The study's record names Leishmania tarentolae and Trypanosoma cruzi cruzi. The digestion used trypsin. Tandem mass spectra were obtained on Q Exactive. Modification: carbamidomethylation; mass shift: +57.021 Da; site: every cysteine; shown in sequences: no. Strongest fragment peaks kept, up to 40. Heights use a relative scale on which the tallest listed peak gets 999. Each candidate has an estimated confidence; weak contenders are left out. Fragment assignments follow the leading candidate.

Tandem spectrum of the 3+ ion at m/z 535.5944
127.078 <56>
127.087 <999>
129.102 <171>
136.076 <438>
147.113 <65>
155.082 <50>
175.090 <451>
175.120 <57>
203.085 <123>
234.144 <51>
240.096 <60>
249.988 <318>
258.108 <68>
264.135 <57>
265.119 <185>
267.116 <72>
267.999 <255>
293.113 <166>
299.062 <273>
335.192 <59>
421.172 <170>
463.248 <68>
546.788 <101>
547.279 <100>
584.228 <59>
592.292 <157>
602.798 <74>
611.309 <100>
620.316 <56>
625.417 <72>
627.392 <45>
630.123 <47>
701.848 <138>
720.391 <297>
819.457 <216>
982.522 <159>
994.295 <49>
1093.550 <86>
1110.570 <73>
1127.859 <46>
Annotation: 147.11 = y1; 234.14 = y2; 335.19 = y3; 463.25 = y4; 592.29 = y5; 720.39 = y6; 819.46 = y7; 982.52 = y8; 1110.57 = y9; 620.32 = y10++; 701.85 = y11++; 203.09 = b2; 129.10 = y1-H2O; 1093.55 = y9-NH3; 546.79 = y9-H2O++; 547.28 = y9-NH3++; 611.31 = y10-H2O++; 175.09 = a2; 240.10 = internal EQ-H2O; 258.11 = internal EQ; 265.12 = internal YE-CO; 293.11 = internal YE; 421.17 = internal YEQ; 136.08 = immonium Y
Possible sequences:
- AMYEQYVKEQTSK, 0.99
Mods: none | Monoisotopic mass: 1603.7552 Da | Precursor error: +3.8 ppm | Cleavages seen: 11 of 12 | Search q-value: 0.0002 | Order not shown by the fragments: A1-M2